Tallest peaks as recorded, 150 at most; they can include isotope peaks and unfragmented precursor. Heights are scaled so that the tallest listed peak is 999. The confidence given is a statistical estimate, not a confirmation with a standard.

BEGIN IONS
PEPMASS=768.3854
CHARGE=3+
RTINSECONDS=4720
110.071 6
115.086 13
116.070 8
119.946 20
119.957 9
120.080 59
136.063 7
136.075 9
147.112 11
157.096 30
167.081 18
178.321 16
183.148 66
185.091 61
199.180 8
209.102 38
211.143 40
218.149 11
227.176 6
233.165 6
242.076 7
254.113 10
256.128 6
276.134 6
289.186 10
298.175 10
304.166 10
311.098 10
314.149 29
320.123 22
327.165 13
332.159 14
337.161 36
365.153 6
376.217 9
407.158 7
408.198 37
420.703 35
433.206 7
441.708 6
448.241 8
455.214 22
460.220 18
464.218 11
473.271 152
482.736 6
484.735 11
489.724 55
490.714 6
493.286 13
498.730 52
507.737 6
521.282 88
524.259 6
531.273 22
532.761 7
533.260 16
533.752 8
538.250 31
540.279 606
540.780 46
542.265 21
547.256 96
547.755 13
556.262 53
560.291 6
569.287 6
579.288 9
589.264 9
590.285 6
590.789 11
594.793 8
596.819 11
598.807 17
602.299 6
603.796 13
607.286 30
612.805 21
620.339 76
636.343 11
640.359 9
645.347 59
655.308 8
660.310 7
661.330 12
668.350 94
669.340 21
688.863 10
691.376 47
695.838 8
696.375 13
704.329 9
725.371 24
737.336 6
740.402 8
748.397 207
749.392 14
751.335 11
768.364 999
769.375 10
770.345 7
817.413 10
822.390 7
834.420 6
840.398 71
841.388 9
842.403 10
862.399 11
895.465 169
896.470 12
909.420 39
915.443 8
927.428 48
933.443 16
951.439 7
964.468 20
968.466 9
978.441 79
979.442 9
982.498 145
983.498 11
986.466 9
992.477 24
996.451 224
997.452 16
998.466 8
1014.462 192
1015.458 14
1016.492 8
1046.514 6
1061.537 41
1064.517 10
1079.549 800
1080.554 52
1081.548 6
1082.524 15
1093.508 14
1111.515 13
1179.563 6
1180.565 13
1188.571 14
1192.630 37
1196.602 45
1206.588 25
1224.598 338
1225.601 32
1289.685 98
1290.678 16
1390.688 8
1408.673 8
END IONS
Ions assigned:
- y1, 147.112
- y2, 218.149
- y3, 289.186
- y4, 376.217
- y5, 473.271
- y6, 620.339
- y7, 691.376
- y8, 748.397
- y9, 895.465
- y9++, 448.241
- y10, 982.498
- y11, 1079.549
- y11++, 540.279
- y12, 1192.630
- y12++, 596.819
- y13, 1289.685
- y13++, 645.347
- y14++, 688.863
- b2, 209.102
- b3, 337.161
- b4, 408.198
- b5, 521.282
- b6, 668.350
- b7, 725.371
- b8, 840.398
- b8++, 420.703
- b9, 927.428
- b9++, 464.218
- b10, 1014.462
- b10++, 507.737
- b11, 1111.515
- b11++, 556.262
- b12, 1224.598
- b12++, 612.805
- b13++, 661.330
- b14, 1408.673
- b17++, 842.403
- b19++, 964.468
- y11-H2O, 1061.537
- y11-H2O++, 531.273
- y13-H2O++, 636.343
- b8-H2O, 822.390
- b9-H2O, 909.420
- b9-H2O++, 455.214
- b10-H2O, 996.451
- b10-H2O++, 498.730
- b11-H2O, 1093.508
- b11-H2O++, 547.256
- b12-H2O, 1206.588
- b12-H2O++, 603.796
- b14-H2O++, 695.838
- a5, 493.286
- a6, 640.359
- a10, 986.466
- a12, 1196.602
- internal SP-CO, 157.096
- internal SP-H2O, 167.081
- internal PL-CO, 183.148
- internal SP, 185.091
- internal PL, 211.143
- internal PSA, 256.128
- internal FGA, 276.134
- internal SPL, 298.175
- internal PSF-H2O, 314.149
- internal FGD, 320.123
- internal PSAA, 327.165
- internal PSF, 332.159
- internal FGDS, 407.158
- internal LFGD, 433.206
- internal PSFGA, 460.220
- internal PSFGAF, 607.286
- imm(H), 110.071
- imm(F), 120.080
- y11++ isotope, 540.780
- b11-H2O++ isotope, 547.755
- y9 isotope, 896.470
- y10 isotope, 983.498
- b10-H2O isotope, 997.452
- b10 isotope, 1015.458
- y11 isotope, 1080.554
- y11 2nd isotope, 1081.548
- b12 isotope, 1225.601
- y13 isotope, 1290.678
Peptide call: AHQALFGDSSPLPSFGAFPSAAK
Match probability: 99%
Lower-ranked matches: nothing close
PTMs: none
Elemental formula: C106H155N27O31
Share of listed intensity explained: 73%
Bonds covered: 21 of 22
Observed mass: 2302.134 Da

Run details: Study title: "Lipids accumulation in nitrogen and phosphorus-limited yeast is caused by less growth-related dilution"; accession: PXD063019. Organisms in this study: Yarrowia lipolytica and Rhodotorula toruloides. Experimental condition: strain: IFO0880; material: cells; method: label-free data-dependent acquisition, Orbitrap Fusion Lumos. The digest was prepared with trypsin. Fragmented using HCD.